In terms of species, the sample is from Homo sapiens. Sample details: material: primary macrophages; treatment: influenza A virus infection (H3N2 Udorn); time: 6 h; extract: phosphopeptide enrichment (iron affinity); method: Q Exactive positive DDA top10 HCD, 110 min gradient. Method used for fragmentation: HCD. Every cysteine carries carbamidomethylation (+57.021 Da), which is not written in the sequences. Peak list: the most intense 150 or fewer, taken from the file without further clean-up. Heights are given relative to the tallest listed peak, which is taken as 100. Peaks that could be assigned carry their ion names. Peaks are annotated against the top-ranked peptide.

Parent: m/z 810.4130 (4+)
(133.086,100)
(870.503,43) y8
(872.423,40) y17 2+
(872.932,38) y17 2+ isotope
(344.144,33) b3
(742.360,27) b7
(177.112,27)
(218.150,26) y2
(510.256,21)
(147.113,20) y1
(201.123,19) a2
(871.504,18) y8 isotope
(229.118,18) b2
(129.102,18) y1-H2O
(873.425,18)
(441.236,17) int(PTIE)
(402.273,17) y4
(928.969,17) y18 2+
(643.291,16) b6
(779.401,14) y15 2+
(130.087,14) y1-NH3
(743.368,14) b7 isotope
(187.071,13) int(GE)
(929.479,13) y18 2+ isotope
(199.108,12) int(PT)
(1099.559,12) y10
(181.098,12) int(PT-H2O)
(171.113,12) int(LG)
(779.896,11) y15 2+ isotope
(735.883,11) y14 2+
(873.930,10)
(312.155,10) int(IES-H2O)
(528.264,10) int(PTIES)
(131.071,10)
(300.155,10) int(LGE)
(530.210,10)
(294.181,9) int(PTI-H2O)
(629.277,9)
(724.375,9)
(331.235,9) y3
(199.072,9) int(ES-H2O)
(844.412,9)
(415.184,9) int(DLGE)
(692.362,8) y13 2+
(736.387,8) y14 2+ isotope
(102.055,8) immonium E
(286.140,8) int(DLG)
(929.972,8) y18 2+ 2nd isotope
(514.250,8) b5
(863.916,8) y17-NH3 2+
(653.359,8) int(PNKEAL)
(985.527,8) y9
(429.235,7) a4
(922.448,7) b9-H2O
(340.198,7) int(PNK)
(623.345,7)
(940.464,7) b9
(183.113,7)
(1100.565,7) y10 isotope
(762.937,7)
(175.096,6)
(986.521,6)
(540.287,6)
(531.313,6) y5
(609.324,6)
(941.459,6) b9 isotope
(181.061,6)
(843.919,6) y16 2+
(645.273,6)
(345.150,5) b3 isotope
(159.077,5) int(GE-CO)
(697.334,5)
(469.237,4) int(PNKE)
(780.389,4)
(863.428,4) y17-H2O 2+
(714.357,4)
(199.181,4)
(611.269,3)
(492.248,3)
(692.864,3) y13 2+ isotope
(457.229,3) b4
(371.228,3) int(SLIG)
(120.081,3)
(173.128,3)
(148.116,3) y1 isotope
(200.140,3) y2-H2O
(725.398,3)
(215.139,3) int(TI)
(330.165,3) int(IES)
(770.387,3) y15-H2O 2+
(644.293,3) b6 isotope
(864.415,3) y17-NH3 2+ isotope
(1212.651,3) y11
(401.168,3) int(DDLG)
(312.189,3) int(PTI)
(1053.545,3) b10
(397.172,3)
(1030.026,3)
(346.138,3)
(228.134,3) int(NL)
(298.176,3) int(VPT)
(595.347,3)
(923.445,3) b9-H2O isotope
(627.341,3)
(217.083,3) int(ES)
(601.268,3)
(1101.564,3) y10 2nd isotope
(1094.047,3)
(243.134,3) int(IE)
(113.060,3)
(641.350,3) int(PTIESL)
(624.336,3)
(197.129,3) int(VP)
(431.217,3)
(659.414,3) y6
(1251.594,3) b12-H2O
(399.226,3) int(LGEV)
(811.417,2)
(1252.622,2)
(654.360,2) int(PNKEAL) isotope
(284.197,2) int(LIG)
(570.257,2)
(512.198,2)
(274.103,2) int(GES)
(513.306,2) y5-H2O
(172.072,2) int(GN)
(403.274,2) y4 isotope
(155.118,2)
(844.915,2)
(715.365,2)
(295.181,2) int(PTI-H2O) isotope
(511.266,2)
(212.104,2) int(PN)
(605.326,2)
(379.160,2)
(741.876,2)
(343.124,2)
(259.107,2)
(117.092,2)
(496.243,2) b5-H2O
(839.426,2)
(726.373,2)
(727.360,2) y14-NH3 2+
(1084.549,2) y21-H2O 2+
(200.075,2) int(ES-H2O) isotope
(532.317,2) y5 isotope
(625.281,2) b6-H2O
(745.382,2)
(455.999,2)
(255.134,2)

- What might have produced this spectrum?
  LDDLGEVPTIESLIGESSGNLNDPNKEALAK
Chance of being right: 99%